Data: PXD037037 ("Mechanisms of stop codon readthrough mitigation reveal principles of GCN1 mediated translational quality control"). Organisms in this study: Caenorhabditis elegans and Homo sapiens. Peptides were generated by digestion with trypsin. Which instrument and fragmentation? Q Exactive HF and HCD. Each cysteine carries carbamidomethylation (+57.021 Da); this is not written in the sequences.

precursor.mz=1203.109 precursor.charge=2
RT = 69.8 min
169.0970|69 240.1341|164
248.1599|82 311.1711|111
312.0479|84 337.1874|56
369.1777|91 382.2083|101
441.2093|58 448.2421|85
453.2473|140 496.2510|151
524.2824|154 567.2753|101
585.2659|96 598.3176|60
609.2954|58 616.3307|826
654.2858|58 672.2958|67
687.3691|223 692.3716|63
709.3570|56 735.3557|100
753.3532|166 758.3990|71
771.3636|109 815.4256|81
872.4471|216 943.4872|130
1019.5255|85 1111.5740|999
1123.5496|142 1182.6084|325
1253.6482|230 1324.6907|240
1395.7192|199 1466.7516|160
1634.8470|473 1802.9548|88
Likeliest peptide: VSSGAGSGPAPAAAAAAPAAGGAAPAAETK
Certainty: very high
Elemental formula: C101H165N31O37; Explained intensity: 83%; Species: Caenorhabditis elegans; Specificity: one end was not made by the enzyme; Stretches of unproven order: V1-G8, P9-A10, P11-A12, P18-A19, P25-A26, A27-E28, T29-K30
Assigned peaks: y13 at 1111.57 | y6 at 616.33 | y20 at 1634.85 | y14 at 1182.61 | y16 at 1324.69 | y15 at 1253.65 | y7 at 687.37 | y10 at 872.45 | y17 at 1395.72 | b10-18 at 753.35 | internal-APA at 240.13 | y18 at 1466.75 | internal-PAAAAA at 453.25 | y11 at 943.49 | internal-APAA at 311.17 | b10 at 771.36 | internal-PAAAA at 382.21 | b8-18 at 585.27 | internal-PAAE at 369.18 | y22 at 1802.95 | y4 at 448.24 | y2 at 248.16 | y9 at 815.43 | y8 at 758.40 | b2-18 at 169.10 | y6-18 at 598.32 | b6-18 at 441.21 | internal-PAPA at 337.19